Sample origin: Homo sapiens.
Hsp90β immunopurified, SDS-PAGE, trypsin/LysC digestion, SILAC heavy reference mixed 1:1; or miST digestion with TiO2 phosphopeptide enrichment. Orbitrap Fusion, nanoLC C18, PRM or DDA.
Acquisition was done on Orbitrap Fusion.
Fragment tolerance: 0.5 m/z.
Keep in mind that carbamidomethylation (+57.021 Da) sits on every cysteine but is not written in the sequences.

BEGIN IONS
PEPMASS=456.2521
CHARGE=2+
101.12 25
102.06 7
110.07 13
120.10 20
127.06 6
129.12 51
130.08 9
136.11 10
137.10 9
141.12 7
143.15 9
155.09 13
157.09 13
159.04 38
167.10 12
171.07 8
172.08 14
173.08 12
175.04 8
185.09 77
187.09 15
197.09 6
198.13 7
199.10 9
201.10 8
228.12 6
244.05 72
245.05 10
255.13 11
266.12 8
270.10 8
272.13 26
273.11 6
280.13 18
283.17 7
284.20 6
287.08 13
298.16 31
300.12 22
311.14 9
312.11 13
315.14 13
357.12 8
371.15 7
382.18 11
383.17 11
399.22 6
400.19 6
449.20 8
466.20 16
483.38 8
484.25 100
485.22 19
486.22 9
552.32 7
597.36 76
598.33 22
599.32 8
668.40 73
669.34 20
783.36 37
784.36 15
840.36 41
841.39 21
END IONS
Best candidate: AGDALWLR[+10.0083] [99%]
PTMs: a heavy SILAC label on R8; Elemental formula: C35[13C]6H64N8[15N]4O11; Calculated monoisotopic mass: 910.4900 Da; Error: -0.4 ppm; Share of listed intensity explained: 66%; Residues the ladder does not order: none
Peak identities:
y1	185.09
y2	298.16
y3	484.25
y4	597.36
y5	668.40
y6	783.36
y7	840.36
b2	129.12
b3	244.05
b4	315.14
y1-H2O	167.10
y2-H2O	280.13
y3-H2O	466.20
a2	101.12
a4	287.08
a5	400.19
imm(W)	159.04
y3 isotope	485.22
y4 isotope	598.33
y5 isotope	669.34
y6 isotope	784.36
y7 isotope	841.39